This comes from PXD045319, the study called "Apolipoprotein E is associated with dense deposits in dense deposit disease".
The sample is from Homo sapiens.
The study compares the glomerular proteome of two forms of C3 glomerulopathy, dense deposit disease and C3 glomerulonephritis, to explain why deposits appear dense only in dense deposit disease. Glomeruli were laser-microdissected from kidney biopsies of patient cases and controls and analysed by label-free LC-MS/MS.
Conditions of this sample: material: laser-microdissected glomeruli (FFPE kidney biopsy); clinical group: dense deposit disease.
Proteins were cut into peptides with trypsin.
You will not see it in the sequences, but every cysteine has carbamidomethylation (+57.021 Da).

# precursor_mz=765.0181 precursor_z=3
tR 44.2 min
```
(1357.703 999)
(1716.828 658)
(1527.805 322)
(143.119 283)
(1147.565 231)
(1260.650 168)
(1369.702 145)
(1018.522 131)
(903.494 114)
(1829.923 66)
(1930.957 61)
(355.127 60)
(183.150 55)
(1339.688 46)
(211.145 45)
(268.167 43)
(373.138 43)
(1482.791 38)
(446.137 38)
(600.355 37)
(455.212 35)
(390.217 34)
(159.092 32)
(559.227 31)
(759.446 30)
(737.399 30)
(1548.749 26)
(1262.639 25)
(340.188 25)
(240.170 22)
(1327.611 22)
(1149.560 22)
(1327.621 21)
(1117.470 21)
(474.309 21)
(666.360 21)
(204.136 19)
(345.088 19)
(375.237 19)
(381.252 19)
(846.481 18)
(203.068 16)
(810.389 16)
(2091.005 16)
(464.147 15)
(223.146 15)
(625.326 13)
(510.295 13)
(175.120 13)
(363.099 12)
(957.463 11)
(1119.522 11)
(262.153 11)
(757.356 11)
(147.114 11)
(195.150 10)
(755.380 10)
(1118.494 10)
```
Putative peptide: DSCTLPASAEK(+14.02)ACGACPLWGK, more likely than not; or DSCTLPASAE(+14.02)KACGACPLWGK, less likely
Localization is not certain.
Observed mass: 2292.032 Da
Fragment annotation (best match): 147.114 y1; 159.092 immonium W; 203.068 b2; 204.136 y2; 345.088 b3-H2O; 363.099 b3; 390.217 y3; 446.137 b4-H2O; 464.147 b4; 559.227 b5-H2O; 600.355 y5; 810.389 y15(2+); 957.463 y18-NH3(2+); 1119.522 y10; 1548.749 y14; 1716.828 y16; 1829.923 y17; 1930.957 y18; 2091.005 y19